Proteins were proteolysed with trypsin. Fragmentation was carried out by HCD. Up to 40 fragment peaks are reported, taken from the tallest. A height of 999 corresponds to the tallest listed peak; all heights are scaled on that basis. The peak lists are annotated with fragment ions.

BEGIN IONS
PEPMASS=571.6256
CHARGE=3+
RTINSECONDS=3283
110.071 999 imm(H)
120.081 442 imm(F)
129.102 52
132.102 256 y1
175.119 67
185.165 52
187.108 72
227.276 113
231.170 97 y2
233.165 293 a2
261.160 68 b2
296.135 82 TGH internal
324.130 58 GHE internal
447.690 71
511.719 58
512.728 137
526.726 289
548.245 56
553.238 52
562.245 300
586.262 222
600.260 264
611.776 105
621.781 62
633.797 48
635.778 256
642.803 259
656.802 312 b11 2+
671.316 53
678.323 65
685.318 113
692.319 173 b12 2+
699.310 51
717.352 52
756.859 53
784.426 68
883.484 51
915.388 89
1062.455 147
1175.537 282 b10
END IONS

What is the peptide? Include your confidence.
* IFTGHEFLDDHAVVI [0.99]

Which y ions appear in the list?
y1 and y2.